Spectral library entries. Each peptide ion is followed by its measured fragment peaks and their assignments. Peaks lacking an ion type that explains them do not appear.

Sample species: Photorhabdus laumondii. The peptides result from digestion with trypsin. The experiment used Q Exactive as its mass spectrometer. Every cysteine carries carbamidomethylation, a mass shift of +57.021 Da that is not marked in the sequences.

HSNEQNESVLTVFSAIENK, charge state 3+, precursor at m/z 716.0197
173.1286 14 [int TV-28]; 197.1287 13 [int LT-18]; 201.1238 7 [int TV]; 215.1394 9 [int LT]; 225.0992 5 [b2]; 226.0823 5 [b4-17^2];
244.0932 8 [int NE]; 244.1281 5 [y2-17]; 261.1560 29 [y2]; 288.1344 7 [int FSA-18]; 306.1457 4 [int FSA]; 339.1421 5 [b3];
355.6462 8 [b6^2]; 372.1887 18 [y3-18]; 390.1990 22 [y3]; 411.6564 6 [b7-17^2]; 419.2275 4 [int FSAI]; 420.1682 19 [b7^2];
454.6784 37 [b8-18^2]; 463.6838 15 [b8^2]; 468.1841 12 [b4]; 503.2827 19 [y4]; 504.2141 30 [b9-18^2]; 513.2175 8 [b9^2];
569.7618 4 [b10^2]; 574.3203 22 [y5]; 596.2424 27 [b5]; 611.2779 20 [b11-18^2]; 620.2827 15 [b11^2]; 660.8132 8 [b12-18^2];
661.3552 48 [y6]; 710.2842 22 [b6]; 791.3930 6 [y7-17]; 808.4205 100 [y7]; 839.3287 25 [b7]; 907.4880 36 [y8];
908.3481 61 [b8-18]; 926.3603 47 [b8]; 997.4345 8 [a9]; 1007.4188 27 [b9-18]; 1025.4287 64 [b9]; 1103.6171 4 [y10-18];
1121.6277 23 [y10]; 1138.5151 15 [b10]; 1221.5430 29 [b11-18]; 1239.5602 6 [b11]
Probability: 0.99

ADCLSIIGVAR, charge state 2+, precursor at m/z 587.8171
86.0972 96 [immonium L/I]; 133.0433 42 [immonium C(cam)]; 143.1182 6 [int IG-28]; 158.0921 4 [y1-17]; 159.0767 7 [a2]; 171.1127 4 [int IG];
175.1192 24 [y1]; 183.1130 6 [int LS-18]; 187.0716 14 [b2]; 201.1237 8 [int LS]; 228.1346 15 [int GVA]; 246.1273 17 [int CL-28];
246.1562 11 [y2]; 274.1226 9 [int CL]; 276.0651 10 [int DC]; 319.1077 7 [a3]; 343.1441 5 [int CLS-18]; 345.2249 5 [y3];
347.1024 46 [b3]; 361.1538 6 [int CLS]; 402.2463 38 [y4]; 515.3306 43 [y5]; 529.2061 5 [b5-18]; 628.4148 27 [y6];
715.4468 100 [y7]; 828.5329 30 [y8]; 988.5614 7 [y9]
Probability: 0.99